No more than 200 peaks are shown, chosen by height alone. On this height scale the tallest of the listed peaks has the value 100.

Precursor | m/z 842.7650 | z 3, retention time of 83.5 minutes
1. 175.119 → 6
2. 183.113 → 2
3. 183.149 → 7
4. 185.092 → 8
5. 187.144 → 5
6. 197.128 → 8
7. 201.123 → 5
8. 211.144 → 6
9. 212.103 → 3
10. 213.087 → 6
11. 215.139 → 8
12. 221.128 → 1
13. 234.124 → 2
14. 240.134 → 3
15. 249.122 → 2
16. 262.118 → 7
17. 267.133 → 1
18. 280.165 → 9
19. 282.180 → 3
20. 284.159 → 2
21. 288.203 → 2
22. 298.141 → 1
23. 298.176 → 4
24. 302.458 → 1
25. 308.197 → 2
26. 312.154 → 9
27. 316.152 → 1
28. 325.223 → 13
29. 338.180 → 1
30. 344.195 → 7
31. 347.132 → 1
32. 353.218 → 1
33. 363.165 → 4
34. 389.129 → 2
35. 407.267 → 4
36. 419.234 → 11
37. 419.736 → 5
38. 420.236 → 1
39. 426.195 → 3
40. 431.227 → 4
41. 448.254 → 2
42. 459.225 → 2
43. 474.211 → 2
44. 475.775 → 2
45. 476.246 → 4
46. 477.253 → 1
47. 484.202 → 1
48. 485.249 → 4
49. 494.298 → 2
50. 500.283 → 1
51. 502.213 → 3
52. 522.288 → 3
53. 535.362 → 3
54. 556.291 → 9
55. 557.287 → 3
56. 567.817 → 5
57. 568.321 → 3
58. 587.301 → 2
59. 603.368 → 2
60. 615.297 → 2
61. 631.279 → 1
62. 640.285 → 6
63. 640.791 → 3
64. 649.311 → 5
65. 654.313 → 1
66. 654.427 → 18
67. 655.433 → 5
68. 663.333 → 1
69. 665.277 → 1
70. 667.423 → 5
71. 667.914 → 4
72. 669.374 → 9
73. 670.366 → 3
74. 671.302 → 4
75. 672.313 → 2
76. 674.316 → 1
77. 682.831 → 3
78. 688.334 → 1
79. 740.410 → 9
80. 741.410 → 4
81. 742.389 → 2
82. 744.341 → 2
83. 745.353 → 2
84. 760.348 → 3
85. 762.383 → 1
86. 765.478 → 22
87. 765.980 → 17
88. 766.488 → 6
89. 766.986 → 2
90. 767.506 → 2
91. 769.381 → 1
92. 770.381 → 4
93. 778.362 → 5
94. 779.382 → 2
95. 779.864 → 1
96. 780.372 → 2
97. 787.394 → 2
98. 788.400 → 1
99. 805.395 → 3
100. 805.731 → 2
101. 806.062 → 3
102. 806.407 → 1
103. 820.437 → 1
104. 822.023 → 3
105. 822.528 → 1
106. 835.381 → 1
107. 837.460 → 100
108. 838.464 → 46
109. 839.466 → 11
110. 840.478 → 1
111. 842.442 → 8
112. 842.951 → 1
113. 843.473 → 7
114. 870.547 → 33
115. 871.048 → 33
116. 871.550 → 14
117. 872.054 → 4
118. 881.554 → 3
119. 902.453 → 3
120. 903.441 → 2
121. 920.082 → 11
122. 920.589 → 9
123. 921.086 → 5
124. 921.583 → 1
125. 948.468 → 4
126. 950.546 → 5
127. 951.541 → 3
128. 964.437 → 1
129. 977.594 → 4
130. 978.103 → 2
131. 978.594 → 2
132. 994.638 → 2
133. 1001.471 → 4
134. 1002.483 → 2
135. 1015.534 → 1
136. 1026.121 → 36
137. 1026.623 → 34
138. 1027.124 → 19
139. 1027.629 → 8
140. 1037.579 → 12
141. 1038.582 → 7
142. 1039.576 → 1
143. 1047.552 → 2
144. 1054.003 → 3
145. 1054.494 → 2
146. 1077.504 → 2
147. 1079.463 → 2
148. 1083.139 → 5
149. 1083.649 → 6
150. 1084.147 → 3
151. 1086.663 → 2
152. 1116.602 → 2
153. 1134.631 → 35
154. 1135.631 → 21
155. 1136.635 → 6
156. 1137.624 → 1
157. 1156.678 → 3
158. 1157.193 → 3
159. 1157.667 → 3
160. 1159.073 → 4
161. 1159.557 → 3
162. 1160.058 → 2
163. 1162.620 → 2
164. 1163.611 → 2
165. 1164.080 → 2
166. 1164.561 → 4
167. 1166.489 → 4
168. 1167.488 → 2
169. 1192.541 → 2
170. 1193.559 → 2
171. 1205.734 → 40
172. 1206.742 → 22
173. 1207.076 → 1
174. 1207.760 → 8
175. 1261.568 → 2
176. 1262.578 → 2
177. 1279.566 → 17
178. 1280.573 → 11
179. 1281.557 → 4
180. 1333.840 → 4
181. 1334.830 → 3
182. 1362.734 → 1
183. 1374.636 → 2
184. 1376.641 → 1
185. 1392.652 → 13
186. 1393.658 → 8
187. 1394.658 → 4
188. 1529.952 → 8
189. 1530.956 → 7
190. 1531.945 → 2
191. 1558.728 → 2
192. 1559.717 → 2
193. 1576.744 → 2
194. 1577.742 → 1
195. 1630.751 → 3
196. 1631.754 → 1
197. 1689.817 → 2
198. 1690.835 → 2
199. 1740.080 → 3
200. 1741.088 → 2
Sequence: ISDEGIEKEYDLPSLPALAFYR
ID confidence: 0.99
Monoisotopic mass: 2525.2690 Da
Share of listed intensity explained: 38%
Bond coverage: 18 of 21
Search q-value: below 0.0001
Species: Nasonia vitripennis
Order taken from the database: I1-S2, E4-G5, K8-E9
Interpreted peaks: 175.12 [y1]; 338.18 [y2]; 485.25 [y3]; 556.29 [y4]; 669.37 [y5]; 740.41 [y6]; 837.46 [y7]; 419.23 [y7++]; 950.55 [y8]; 475.78 [y8++]; 1037.58 [y9]; 1134.63 [y10]; 567.82 [y10++]; 1362.73 [y12]; 201.12 [b2]; 316.15 [b3]; 502.21 [b5]; 615.30 [b6]; 744.34 [b7]; 1001.47 [b9]; 1279.57 [b11]; 640.29 [b11++]; 1392.65 [b12]; 745.35 [b13++]; 1576.74 [b14]; 1689.82 [b15]; 820.44 [y7-NH3]; 183.11 [b2-H2O]; 298.14 [b3-H2O]; 484.20 [b5-H2O]; 1261.57 [b11-H2O]; 631.28 [b11-H2O++]; 1374.64 [b12-H2O]; 1558.73 [b14-H2O]; 779.86 [b14-H2O++]; 587.30 [a6]; 280.17 [internal LPS-H2O]; 282.18 [internal LPA]; 298.18 [internal LPS]; 353.22 [internal PALA]; 389.13 [internal SDEG]; 500.28 [internal PALAF]; 419.74 [y7++ 13C]; 420.24 [y7++ 13C2]; 568.32 [y10++ 13C]; 640.79 [b11++ 13C]; 741.41 [y6 13C]; 838.46 [y7 13C]; 839.47 [y7 13C2]; 951.54 [y8 13C]; 1002.48 [b9 13C]; 1038.58 [y9 13C]; 1135.63 [y10 13C]; 1136.64 [y10 13C2]; 1262.58 [b11-H2O 13C]; 1280.57 [b11 13C]; 1393.66 [b12 13C]; 1394.66 [b12 13C2]; 1577.74 [b14 13C]
Another precursor seems to contribute: LTFNPDVPLPVKPNLNIPVAVLR, charge 3, m/z 842.83; its peaks: 215.14 [b2]; 288.20 [y2]; 476.25 [b4]; 654.43 [y6]; 787.39 [b7]; 881.55 [y8]; 994.64 [y9]; 1205.73 [y11]; 1529.95 [y14]; 1740.08 [y16]

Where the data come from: Taxonomy: Nasonia vitripennis. Protein cleavage by trypsin. Acquired on Q Exactive HF.